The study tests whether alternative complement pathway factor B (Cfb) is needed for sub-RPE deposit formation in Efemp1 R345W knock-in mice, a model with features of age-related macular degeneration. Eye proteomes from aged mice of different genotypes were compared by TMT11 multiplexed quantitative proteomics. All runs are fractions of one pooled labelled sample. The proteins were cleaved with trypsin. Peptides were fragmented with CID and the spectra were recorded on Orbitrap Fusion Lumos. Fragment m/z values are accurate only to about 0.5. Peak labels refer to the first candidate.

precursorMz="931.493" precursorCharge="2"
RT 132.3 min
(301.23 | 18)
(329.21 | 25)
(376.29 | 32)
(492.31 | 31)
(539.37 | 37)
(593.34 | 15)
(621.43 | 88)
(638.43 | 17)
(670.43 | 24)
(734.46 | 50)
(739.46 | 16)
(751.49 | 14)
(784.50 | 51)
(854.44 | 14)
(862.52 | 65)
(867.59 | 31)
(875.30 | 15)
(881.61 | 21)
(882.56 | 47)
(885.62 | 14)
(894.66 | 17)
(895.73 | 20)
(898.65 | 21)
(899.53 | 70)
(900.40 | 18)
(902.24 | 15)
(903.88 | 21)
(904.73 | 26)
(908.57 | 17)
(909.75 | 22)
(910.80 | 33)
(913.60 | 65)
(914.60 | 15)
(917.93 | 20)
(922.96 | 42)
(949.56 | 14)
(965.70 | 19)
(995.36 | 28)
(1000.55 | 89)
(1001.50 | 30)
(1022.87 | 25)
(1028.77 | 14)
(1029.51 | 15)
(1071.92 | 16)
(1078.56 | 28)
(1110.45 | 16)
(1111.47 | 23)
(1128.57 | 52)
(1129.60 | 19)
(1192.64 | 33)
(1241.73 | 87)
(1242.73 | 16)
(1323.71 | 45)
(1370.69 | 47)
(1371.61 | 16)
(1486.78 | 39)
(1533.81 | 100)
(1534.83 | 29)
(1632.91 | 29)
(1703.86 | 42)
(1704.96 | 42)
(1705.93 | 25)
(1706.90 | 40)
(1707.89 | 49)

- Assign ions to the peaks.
  376.29 y1 +K(tmt); 539.37 y2 +Y; 670.43 y3 +M; 784.50 y4 +N; 913.60 y5 +E; 1000.55 y6 +S; 1128.57 y7 +Q; 1241.73 y8 +L; 1370.69 y9 +E; 1533.81 y10 +Y; 329.21 b1 +(tmt)-V; 492.31 b2 +Y; 621.43 b3 +E; 734.46 b4 +L; 862.52 b5 +Q; 949.56 b6 +S; 1078.56 b7 +E; 1192.64 b8 +N; 1323.71 b9 +M; 1486.78 b10 +Y; 301.23 a1; 593.34 a3; 922.96 precursor-H2O 2+; 914.60 y5 M+1; 1001.50 y6 M+1; 1129.60 y7 M+1; 1242.73 y8 M+1; 1371.61 y9 M+1; 1534.83 y10 M+1

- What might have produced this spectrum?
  {"(tmt)-VYELQSENMYK(tmt)": 0.99}

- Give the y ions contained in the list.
  y1, y2, y3, y4, y5, y6, y7, y8, y9 and y10.

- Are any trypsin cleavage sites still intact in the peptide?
  Missed sites: 0.